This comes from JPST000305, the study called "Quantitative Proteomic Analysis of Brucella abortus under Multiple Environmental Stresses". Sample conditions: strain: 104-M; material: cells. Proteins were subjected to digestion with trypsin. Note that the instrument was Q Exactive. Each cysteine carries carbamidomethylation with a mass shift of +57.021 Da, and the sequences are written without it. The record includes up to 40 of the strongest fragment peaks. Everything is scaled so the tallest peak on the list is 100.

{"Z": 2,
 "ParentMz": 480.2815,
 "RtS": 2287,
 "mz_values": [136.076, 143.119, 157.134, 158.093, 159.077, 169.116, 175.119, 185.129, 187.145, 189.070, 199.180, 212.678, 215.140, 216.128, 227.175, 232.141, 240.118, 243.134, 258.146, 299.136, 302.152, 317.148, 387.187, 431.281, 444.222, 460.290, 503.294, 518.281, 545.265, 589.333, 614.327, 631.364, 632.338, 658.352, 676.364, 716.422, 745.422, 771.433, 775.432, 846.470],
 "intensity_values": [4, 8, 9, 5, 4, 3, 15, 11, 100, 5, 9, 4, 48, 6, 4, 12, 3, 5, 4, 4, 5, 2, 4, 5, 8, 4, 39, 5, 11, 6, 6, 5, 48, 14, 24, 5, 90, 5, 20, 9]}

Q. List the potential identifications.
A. TLLEGSAIR
Reliability: very strong
Could also be: none close

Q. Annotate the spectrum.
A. 175.119 [y1+], 503.294 [y5+], 632.338 [y6+], 745.422 [y7+], 215.140 [b2+], 158.093 [y1-NH3+], 614.327 [y6-H2O+], 187.145 [a2+], 157.134 [internal AI-CO], 159.077 [internal SA], 185.129 [internal AI], 199.180 [internal LL-CO], 227.175 [internal LL], 243.134 [internal LE], 387.187 [internal LEGS]